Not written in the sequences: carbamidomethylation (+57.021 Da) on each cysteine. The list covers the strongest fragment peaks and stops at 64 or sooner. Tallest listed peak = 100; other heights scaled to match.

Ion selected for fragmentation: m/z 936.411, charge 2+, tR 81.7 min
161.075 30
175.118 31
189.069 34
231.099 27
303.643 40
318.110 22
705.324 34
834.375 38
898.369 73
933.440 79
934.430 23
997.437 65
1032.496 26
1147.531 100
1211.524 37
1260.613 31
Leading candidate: GMETELDVVEGM[+15.9949]QFDR
Probability correct: 90%
Could also be: nothing close
Formula: C77H122N20O30S2 | Intensity explained: 87% | Bond coverage: 6 of 15 | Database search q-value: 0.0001 | Protein match: Chaperonin GroEL (groEL, Q8CWW6) | Precursor neutral mass: 1870.807 Da | Order taken from the database: G1-M2, T4-L6, D7-V8, E10-D15
Marked peaks:
1147.53	y10-64
933.44	y8-64
898.37	y7
997.44	y8
834.38	y7-64
1211.52	y10
705.32	y6-64
189.07	b2
1260.61	y11-64
175.12	y1
161.08	a2
231.10	internal ET
318.11	b3

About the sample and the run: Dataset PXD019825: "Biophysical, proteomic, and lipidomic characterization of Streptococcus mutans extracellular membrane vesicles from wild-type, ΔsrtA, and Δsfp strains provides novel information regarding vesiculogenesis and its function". The sample analysed here came from Streptococcus mutans serotype C. Sample conditions: material: cytoplasmic membrane; medium: Terleckyj defined medium; genotype: sfp deletion. The peptides result from digestion with trypsin. Run on Q Exactive HF.